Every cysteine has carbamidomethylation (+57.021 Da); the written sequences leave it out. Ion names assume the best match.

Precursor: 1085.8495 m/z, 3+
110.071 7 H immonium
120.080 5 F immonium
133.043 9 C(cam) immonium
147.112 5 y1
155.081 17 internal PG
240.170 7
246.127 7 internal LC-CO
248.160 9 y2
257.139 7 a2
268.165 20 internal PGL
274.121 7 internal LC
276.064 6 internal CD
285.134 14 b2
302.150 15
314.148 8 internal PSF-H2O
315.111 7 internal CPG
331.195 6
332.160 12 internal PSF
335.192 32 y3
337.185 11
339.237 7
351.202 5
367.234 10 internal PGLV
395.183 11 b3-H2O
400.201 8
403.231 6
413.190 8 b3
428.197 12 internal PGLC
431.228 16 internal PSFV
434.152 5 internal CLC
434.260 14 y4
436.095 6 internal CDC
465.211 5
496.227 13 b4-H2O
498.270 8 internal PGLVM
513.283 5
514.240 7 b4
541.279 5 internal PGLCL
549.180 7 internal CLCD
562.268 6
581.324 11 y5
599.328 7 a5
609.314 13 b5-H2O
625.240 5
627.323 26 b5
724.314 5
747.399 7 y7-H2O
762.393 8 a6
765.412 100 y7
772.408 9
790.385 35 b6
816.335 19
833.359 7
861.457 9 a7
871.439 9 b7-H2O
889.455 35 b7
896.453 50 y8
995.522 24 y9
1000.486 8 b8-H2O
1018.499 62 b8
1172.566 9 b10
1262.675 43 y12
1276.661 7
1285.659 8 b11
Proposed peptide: HFQTLYVEPGLCLCDCPGLVMPSFVSTK
Posterior probability: 99%
Other candidates: -
Chemical formula: C145H223N35O42S4; Theoretical neutral mass: 3254.5273 Da; Precursor error: -0.2 ppm; Cleavages seen: 18 of 27; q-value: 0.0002; Precursor neutral mass: 3254.527 Da; Order taken from the database: H1-F2, P9-G10, C12-C16, P17-L19, P22-S23

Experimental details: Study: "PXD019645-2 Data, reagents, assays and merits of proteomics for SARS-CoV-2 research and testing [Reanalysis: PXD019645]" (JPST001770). Cell line proteomes, deep-scale with peptide fractionation; LC-MS/MS on an Orbitrap Fusion Lumos; reanalysed with MaxQuant. Protease for the digest: trypsin. The experiment used Orbitrap Fusion Lumos as its mass spectrometer.